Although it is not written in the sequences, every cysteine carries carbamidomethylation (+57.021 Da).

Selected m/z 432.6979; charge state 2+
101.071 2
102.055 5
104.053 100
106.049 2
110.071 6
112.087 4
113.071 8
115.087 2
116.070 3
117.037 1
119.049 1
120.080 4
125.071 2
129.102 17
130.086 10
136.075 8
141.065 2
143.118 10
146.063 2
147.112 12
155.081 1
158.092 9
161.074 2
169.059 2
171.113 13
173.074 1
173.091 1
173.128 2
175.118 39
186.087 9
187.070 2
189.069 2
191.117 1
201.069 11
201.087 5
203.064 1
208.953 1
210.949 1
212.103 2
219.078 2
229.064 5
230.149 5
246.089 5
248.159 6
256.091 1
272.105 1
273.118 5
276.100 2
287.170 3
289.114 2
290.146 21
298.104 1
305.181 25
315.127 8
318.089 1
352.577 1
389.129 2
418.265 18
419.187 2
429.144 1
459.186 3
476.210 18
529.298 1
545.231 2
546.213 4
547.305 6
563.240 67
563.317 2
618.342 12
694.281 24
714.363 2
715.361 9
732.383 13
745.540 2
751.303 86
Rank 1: LGMSGEDR (very strong)
PTMs: none | Elemental formula: C33H57N11O14S | Theoretical neutral mass: 863.3807 Da | Error: +0.6 ppm | Protein match: Lipoprotein (HMPREF9195_00249, A0AA87NRG9) | Location: 449-456 | Precursor neutral mass: 863.381 Da | Stretches of unproven order: none
What each peak is: imm. E (102.055), imm. M (104.053), imm. R-17 (112.087), a2 (143.118), y1-17 (158.092), int GM-28 (161.074), int GE-18 (169.059), b2 (171.113), y1 (175.118), int GE (187.070), int GM (189.069), int MS-18 (201.069), int MS (219.078), y2-17 (273.118), int GMS (276.100), y2 (290.146), int SGED (389.129), y3 (419.187), y4-17 (459.186), y4 (476.210), y5-18 (545.231), y5-17 (546.213), y5 (563.240), y6 (694.281), y7 (751.303)
Further peaks fit a co-eluting peptide: MNAEIGTK, 2+, precursor 432.22. Ions: y1 (147.112), b2 (246.089), y2 (248.159), y3 (305.181), y4 (418.265), y5 (547.305), y6 (618.342), y7 (732.383)

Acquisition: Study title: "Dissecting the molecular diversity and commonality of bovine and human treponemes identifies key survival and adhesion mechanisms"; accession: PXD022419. Recorded for this sample: material: cell pellet. Enzymatic digestion was performed using trypsin. The mass spectrometer used for acquisition was Q Exactive.